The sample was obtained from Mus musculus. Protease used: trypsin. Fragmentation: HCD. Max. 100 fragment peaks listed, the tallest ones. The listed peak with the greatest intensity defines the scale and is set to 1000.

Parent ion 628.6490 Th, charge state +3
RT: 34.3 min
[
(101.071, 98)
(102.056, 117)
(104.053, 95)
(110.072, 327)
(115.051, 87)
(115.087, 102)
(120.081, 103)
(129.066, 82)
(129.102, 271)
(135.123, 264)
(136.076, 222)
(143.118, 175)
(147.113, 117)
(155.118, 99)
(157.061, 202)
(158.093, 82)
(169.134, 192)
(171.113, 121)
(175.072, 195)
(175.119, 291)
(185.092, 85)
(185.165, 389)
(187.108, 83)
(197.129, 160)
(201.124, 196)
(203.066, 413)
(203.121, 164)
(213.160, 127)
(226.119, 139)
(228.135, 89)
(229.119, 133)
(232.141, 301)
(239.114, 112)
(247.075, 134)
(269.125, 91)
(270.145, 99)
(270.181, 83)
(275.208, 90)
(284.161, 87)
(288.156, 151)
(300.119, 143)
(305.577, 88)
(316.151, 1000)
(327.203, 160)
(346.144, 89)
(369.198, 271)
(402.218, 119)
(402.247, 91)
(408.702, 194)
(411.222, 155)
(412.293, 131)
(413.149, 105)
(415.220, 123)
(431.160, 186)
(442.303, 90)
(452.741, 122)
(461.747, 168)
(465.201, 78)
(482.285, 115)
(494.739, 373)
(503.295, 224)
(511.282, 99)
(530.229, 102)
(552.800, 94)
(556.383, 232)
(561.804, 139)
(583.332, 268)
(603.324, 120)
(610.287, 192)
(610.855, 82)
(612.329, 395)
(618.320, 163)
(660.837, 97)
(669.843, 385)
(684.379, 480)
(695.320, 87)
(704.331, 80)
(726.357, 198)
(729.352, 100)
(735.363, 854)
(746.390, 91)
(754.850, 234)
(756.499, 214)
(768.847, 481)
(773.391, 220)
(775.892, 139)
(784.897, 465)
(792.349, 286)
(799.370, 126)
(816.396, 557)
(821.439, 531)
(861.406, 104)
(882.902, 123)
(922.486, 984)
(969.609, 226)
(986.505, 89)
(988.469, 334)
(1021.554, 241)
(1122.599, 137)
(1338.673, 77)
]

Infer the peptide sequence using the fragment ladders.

Since the precursor at m/z 628.6490 has charge 3+, its neutral mass is 1882.925 Da.

Take water plus a proton (19.018) as the start and read the y series from the C-terminus:
y1 175.119: +156.101 = R
y2 232.141: +57.022 = G
y3 369.198: +137.057 = H
y4 482.285: +113.087 = L/I
y5 583.332: +101.047 = T
y6 684.379: +101.047 = T
y7 821.439: +137.060 = H
y8 922.486: +101.047 = T
y9 1021.554: +99.068 = V
y10 1122.599: +101.045 = T
y12 1338.673: +216.074 = possibly D + T, or E + S
From the last y ion to the whole peptide (MH+): 545.26 = residues not identified by this step

Reading the b ions from the N-terminus, with a proton (1.007) as the start:
b2 203.066: +202.059 = possibly A + M, or D + S
b3 316.151: +113.085 = L/I
b4 415.220: +99.069 = V

Across the two ladders, b 415.220 to the complement of y 1338.673: 131.05 = M

These singly charged ions give only part of the sequence: [gap 202.059]LVM[gap 216.074]TVTHTTLHGR. L is written for L/I.

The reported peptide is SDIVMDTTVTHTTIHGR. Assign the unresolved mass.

202.059 Da is SD, whose residues add up to 202.059.
216.074 Da is DT, whose residues add up to 216.075.
Its calculated mass is 1882.921 Da, and the precursor gives 1882.925.

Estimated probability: 99%
Labelled peaks: 104.053 -> immonium M; 110.072 -> immonium H; 158.093 -> y1-NH3; 175.072 -> a2; 175.119 -> y1; 185.165 -> int(IV-CO); 201.124 -> int(TV); 203.066 -> b2; 213.160 -> int(IV); 229.119 -> int(DI); 232.141 -> y2; 239.114 -> int(TH); 247.075 -> int(MD); 288.156 -> a3; 316.151 -> b3; 346.144 -> int(VMD); 369.198 -> y3; 402.218 -> y7-H2O^2; 411.222 -> y7^2; 415.220 -> b4; 452.741 -> y8-H2O^2; 461.747 -> y8^2; 482.285 -> y4; 511.282 -> y9^2; 552.800 -> y10-H2O^2; 561.804 -> y10^2; 583.332 -> y5; 603.324 -> y11-H2O^2; 612.329 -> y11^2; 660.837 -> y12-H2O^2; 669.843 -> y12^2; 684.379 -> y6; 726.357 -> y13-H2O^2; 735.363 -> y13^2; 775.892 -> y14-H2O^2; 784.897 -> y14^2; 821.439 -> y7; 922.486 -> y8; 1021.554 -> y9; 1122.599 -> y10; 1338.673 -> y12